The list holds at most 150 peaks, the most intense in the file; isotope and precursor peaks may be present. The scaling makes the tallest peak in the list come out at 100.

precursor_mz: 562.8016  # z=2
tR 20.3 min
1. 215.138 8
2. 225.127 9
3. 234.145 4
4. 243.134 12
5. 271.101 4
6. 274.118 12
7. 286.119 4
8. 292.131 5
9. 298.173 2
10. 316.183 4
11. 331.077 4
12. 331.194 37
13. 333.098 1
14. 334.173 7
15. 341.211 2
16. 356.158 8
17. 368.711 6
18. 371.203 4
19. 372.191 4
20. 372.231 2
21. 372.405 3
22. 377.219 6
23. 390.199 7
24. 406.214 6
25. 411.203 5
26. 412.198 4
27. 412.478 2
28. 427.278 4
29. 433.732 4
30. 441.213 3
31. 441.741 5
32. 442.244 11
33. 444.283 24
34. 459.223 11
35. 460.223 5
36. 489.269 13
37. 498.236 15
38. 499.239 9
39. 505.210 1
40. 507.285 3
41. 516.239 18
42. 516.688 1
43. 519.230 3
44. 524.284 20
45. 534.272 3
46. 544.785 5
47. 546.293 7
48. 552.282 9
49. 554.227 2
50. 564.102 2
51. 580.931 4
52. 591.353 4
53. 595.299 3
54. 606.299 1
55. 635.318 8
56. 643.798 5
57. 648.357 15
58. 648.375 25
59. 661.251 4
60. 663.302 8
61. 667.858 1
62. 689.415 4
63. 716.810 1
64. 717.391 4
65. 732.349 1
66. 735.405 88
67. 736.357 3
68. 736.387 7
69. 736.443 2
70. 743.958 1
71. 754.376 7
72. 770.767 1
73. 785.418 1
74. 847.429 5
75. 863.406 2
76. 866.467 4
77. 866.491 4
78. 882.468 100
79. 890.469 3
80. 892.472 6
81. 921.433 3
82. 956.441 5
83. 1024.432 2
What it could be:
- EIFSGFLPSK (99%)
PTMs: none
Share of listed intensity explained: 59%
Backbone bonds with an ion: 7 of 9
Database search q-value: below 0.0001
Source protein: Manganese transporter SMF2 (SMF2, P38778)
Residues: 226-235
Species: Saccharomyces cerevisiae
Observed mass: 1123.589 Da
Order not shown by the fragments: E1-I2, S9-K10
Peak identities:
215.14: a2
225.13: b2-H2O
234.15: y2
243.13: b2
274.12: internal FSG-H2O
292.13: internal FSG
316.18: y6-NH3++
331.19: y3
372.19: b3-H2O
390.20: b3
441.74: y8++
444.28: y4
459.22: b4-H2O
460.22: b4-H2O isotope
489.27: y9-H2O++
516.24: b5-H2O
591.35: y5
648.38: y6
717.39: y7-H2O
735.41: y7
882.47: y8

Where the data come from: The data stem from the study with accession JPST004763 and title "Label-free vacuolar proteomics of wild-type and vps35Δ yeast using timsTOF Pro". Organism of origin: Saccharomyces cerevisiae. Vacuoles were isolated from wild-type and vps35 deletion Saccharomyces cerevisiae grown to stationary phase and analysed by label-free proteomics. The aim was to identify retromer cargoes that accumulate in vacuoles when the retromer subunit Vps35 is missing. Isolated vacuoles digested with the iST kit; label-free DDA-PASEF on a timsTOF Pro; searched against UniProt yeast with PEAKS Studio X at 1% FDR. Recorded for this sample: strain: BY4741; material: isolated vacuoles; genotype: vps35 deletion; time: stationary phase. The proteins had been digested by trypsin. The experiment used timsTOF Pro as its mass spectrometer.